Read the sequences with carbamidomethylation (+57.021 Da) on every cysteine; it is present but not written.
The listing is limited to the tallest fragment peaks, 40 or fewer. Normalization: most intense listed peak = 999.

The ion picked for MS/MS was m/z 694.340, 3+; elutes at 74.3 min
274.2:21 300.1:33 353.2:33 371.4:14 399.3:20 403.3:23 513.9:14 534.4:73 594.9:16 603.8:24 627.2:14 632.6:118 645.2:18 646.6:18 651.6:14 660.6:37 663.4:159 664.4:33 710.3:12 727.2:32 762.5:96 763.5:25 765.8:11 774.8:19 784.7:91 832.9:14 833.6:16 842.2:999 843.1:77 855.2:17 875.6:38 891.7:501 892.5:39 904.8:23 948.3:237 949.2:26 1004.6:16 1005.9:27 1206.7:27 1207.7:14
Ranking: {"ADLVDDAELLELVEMEVR and a sodium ion in place of a proton (+21.982 Da), position not fixed by the fragments": "90%"}
Assignments: 274.2: y2, 300.1: b3, 399.3: b4, 403.3: y3, 534.4: y4, 603.8: b11^2, 660.6: b12^2, 663.4: y5, 664.4: y5 M+1, 727.2: y12^2, 762.5: y6, 763.5: y6 M+1, 784.7: y13^2, 842.2: y14^2, 875.6: y7, 891.7: y15^2, 904.8: b16^2, 948.3: y16^2, 1005.9: y17^2, 1206.7: b11, 1207.7: b11 M+1

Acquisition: Digestion protease: trypsin. Fragment tolerance: 0.5 m/z.